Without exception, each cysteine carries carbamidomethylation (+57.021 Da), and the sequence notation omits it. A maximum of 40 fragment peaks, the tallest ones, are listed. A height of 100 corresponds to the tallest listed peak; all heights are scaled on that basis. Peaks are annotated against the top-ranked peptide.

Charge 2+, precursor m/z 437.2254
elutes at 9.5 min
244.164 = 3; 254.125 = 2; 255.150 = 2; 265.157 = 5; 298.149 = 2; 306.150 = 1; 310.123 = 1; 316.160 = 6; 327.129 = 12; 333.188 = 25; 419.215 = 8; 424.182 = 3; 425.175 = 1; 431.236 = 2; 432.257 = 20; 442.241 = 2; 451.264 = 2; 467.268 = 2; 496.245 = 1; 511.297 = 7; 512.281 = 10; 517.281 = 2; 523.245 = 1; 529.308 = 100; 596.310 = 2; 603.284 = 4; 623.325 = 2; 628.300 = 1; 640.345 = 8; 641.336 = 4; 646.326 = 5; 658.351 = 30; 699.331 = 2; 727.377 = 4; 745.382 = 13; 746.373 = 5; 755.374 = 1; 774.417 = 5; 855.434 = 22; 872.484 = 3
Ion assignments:
* 333.188 = y3
* 432.257 = y4
* 529.308 = y5
* 265.157 = y5 2+
* 658.351 = y6
* 745.382 = y7
* 699.331 = b7
* 316.160 = y3-NH3
* 511.297 = y5-H2O
* 512.281 = y5-NH3
* 640.345 = y6-H2O
* 727.377 = y7-H2O
* 327.129 = b3-H2O
* 424.182 = b4-H2O
* 523.245 = b5-H2O
Putative peptide: QSEPVGTR, 99%
Share of listed intensity explained: 74%; Backbone bonds with an ion: 6 of 7; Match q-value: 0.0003; Measured neutral mass: 872.436 Da

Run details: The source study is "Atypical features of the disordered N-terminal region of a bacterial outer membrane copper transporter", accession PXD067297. The sample originates from Caulobacter vibrioides NA1000. Sample conditions: strain: NA1000; medium: PYE. The proteins were cleaved with trypsin. Acquisition was done on timsTOF Pro.